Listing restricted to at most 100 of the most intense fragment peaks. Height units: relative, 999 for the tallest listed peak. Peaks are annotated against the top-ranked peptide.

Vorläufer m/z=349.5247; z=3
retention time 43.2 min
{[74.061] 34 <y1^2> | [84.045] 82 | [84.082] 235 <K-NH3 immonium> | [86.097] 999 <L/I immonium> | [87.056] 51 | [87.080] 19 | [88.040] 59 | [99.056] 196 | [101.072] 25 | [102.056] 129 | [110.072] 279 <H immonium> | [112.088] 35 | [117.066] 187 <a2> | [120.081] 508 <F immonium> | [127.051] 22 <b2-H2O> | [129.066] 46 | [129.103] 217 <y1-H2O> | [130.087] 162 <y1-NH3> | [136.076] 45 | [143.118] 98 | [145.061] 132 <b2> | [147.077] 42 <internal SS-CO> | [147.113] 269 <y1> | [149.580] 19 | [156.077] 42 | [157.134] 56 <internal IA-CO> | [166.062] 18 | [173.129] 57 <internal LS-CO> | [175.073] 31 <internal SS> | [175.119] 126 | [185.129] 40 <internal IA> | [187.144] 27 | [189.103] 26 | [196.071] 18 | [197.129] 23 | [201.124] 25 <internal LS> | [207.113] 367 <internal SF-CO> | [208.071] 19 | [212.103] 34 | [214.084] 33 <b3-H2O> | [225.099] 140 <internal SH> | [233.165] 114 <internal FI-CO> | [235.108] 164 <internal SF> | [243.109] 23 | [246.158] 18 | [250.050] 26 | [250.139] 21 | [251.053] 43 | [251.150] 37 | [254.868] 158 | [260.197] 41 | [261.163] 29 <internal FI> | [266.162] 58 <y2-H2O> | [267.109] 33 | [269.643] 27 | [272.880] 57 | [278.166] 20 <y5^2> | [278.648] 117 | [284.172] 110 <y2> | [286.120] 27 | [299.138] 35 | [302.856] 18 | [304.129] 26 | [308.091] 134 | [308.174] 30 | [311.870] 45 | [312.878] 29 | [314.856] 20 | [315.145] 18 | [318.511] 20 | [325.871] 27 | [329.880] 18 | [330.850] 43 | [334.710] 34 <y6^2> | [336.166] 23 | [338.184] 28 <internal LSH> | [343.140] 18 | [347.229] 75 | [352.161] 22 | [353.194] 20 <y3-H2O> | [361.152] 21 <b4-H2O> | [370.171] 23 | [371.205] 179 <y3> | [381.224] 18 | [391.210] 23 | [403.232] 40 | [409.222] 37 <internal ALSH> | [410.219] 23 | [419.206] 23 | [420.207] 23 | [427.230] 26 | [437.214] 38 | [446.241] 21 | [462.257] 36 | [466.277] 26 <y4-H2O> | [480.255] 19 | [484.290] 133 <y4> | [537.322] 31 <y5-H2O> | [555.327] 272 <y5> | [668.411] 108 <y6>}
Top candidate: GSSFIALSHK, probability 99%
Modifications: none
Chemical formula: C47H75N13O14
Calculated mass: 1045.5556 Da
Matched intensity: 66%
Cleavages seen: 7 of 9
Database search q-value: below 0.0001
Protein match: HAUS augmin-like complex subunit 5 (HAUS5, O94927)
Location: 490-499
Observed mass: 1045.552 Da
Stretches of unproven order: G1-S2, S3-F4

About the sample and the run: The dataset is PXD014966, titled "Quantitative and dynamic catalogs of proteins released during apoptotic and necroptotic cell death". Organism of origin: Homo sapiens. Conditions of this sample: time: 7 h; method: label-free. Enzymatic digestion was performed using trypsin. Fragmentation used: HCD.